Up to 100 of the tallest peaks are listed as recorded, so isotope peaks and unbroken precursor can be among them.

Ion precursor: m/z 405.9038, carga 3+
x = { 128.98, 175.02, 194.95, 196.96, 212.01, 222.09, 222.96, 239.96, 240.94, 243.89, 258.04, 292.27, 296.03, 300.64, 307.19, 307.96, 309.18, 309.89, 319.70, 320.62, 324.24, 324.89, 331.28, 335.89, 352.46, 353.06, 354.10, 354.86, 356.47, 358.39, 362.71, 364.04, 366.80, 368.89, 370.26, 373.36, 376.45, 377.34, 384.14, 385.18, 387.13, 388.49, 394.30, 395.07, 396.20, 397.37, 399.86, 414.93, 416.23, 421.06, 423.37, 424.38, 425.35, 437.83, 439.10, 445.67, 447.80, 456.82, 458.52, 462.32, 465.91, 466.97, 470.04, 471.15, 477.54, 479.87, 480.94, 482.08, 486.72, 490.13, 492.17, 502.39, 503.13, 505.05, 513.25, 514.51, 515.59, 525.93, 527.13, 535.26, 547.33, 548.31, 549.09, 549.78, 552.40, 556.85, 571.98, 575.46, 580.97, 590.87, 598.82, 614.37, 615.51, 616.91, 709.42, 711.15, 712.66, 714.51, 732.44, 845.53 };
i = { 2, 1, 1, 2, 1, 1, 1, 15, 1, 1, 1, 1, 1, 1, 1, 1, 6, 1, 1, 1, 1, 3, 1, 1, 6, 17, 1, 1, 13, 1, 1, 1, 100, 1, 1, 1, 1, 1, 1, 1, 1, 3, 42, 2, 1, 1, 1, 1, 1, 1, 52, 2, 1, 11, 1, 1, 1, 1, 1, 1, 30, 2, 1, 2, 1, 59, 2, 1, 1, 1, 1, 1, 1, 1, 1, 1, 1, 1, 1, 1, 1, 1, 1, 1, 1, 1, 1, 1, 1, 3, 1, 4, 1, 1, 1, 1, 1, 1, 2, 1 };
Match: EQLIDQLTKK, high
Modifications: none
Precursor mass error: +2.1 ppm
Cleavages seen: 4 of 9
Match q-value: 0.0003
Explained peaks:
y5^2+ 309.18
y6^2+ +D 366.80
y7^2+ +I 423.37
y8^2+ +L 479.87
b2-H2O 239.96
b3-H2O 353.06
b3-H2O iso1 354.10

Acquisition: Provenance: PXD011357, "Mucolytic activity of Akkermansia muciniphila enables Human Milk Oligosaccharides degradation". The sample analysed here came from Akkermansia muciniphila ATCC BAA-835. Cell pellets lysed in SDS/DTT buffer by sonication; 40 µg protein run on a Bis-Tris gel, each lane cut into 3 slices, in-gel trypsin digestion; nLC-MS/MS on LTQ-Orbitrap XL, MaxQuant label-free quantification. Sample conditions: strain: Muc T (ATCC BAA-835); material: cells; genotype: wild type; medium: basal medium with 0.5% purified mucin; time: 15 h. Proteolysis was carried out with trypsin. Fragmentation technique: CID. Expect fragment mass errors of up to 0.5 m/z.